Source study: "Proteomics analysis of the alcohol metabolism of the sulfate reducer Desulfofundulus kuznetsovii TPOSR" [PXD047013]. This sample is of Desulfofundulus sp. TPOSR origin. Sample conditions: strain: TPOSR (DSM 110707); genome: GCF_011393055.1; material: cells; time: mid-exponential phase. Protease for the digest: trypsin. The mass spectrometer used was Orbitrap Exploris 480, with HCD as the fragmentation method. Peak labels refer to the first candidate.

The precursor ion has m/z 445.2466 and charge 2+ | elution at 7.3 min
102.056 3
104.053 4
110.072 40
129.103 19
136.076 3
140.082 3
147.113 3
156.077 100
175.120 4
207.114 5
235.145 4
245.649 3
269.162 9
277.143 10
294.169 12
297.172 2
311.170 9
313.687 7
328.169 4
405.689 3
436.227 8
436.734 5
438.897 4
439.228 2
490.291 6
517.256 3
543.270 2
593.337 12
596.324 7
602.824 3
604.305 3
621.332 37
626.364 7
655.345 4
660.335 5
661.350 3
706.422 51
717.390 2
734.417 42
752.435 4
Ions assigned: 104.053 -> imm. M, 110.072 -> imm. H, 156.077 -> y1, 245.649 -> b4++, 269.162 -> y2, 277.143 -> b2-NH3, 294.169 -> b2, 311.170 -> b5++, 328.169 -> internal PVM, 436.734 -> precursor-NH3++, 490.291 -> b4, 593.337 -> a5, 596.324 -> y5, 604.305 -> b5-NH3, 621.332 -> b5, 706.422 -> a6, 717.390 -> b6-NH3, 734.417 -> b6, 752.435 -> y6
Call: HRPVMIH
Conf.: fairly high
Modified residues: none | Calculated monoisotopic mass: 888.4752 Da | Share of listed intensity explained: 79% | Bonds covered: 5 of 6 | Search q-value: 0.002 | Neutral mass: 888.479 Da | Specificity: one end was not made by the enzyme | Order taken from the database: P3-V4